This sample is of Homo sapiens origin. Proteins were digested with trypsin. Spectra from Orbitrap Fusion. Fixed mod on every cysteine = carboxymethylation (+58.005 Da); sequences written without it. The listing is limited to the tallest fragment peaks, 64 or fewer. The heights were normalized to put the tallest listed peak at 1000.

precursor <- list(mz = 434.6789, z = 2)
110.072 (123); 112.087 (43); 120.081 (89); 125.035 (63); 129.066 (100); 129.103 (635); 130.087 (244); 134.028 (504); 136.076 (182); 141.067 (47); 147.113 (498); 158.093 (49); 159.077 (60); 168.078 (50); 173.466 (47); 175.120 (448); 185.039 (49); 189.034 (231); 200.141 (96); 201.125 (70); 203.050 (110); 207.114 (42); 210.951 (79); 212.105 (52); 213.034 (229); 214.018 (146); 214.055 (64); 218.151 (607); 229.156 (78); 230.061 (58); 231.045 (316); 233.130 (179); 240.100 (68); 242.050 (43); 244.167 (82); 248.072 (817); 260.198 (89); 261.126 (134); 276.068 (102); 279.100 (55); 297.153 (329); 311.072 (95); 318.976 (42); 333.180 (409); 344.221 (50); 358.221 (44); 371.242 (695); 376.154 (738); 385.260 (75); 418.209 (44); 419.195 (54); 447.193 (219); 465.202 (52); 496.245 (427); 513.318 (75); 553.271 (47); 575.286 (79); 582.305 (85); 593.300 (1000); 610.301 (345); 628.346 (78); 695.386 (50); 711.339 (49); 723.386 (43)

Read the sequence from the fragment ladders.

A precursor at m/z 434.6789 with charge 2+ means a neutral mass of 867.343 Da.

y series from the C-terminal end, starting value H2O + H+ (19.018):
y1 147.113: +128.095 = K
y2 218.151: +71.038 = A
y3 333.180: +115.029 = D
y4 496.245: +163.065 = Y
y5 593.300: +97.055 = P
Going from the last y ion to the whole peptide (MH+): 275.05 = a gap that fits C(+58.01) + N (order open)

Together the steps give {275.05}PYDAK, with each open stretch written as its mass.

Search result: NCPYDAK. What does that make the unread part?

275.05 = NC[Carboxymethyl] (calculated 275.058)
Peptide mass: 867.343 Da (calculated).

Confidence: firm, 98%
Fragment matches:
129.103	y1-18
130.087	y1-17
136.076	Imm-Y
147.113	y1
200.141	y2-18
201.125	y2-17
218.151	y2
248.072	a2
276.068	b2
297.153	y5(2+)
333.180	y3
376.154	int. PYD
447.193	int. PYDA
496.245	y4
575.286	y5-18
593.300	y5